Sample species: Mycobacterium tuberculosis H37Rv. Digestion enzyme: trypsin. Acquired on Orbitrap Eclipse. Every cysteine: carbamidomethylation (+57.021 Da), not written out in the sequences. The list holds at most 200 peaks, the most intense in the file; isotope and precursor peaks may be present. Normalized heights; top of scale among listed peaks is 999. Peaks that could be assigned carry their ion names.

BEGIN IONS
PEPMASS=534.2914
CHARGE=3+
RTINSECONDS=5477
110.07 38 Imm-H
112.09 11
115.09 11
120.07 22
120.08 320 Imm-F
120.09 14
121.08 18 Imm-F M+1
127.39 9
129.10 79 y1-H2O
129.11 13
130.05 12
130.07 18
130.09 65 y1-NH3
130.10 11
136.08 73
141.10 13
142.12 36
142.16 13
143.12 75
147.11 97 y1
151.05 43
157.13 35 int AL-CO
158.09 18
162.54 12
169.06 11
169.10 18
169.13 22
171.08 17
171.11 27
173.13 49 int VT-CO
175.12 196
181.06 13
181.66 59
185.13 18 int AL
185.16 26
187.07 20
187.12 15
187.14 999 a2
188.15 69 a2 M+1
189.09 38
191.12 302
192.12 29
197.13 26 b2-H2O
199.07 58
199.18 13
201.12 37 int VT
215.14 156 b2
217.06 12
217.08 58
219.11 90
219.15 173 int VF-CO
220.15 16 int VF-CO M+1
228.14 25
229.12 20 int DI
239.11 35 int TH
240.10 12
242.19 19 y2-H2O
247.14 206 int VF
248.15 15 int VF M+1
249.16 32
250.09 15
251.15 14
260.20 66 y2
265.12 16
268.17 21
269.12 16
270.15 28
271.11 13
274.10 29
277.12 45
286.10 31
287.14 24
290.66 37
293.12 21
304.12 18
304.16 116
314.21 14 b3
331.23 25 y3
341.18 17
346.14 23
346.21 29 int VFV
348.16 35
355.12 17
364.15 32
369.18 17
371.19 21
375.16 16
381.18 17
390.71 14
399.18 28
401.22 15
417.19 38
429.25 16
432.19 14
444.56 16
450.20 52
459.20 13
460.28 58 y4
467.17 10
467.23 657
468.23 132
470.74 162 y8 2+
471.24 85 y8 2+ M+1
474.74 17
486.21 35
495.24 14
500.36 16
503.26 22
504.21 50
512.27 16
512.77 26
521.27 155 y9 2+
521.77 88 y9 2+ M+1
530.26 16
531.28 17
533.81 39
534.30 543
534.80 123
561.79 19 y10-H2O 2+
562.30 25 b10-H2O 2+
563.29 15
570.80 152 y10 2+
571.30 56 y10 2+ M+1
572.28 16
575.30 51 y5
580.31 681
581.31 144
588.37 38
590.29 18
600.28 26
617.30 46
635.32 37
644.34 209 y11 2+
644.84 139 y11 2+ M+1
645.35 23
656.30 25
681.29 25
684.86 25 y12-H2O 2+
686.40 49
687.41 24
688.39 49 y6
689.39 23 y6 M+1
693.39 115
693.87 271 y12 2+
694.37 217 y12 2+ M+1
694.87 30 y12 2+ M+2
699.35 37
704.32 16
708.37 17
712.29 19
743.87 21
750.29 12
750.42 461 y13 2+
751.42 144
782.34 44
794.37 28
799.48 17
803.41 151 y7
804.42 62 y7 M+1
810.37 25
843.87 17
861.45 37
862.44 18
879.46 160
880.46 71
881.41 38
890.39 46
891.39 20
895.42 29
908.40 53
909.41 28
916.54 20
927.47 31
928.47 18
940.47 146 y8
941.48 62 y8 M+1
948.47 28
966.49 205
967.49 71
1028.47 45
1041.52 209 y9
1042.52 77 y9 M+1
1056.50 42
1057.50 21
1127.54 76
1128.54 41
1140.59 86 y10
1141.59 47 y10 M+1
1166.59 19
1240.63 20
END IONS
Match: TIVFVTHDIDEALK (99%)
Modified residues: none
Precursor error: +1.0 ppm
Protein's organism: Mycobacterium tuberculosis
Apparently also in the isolation window: AFESSLSEGLLYER, 3+, precursor 534.27. Ions: 175.12 = y1; 219.11 = b2; 304.16 = y2; 348.16 = b3; 467.23 = y3; 580.31 = y4; 693.39 = y5; 879.46 = y7; 908.40 = b9; 966.49 = y8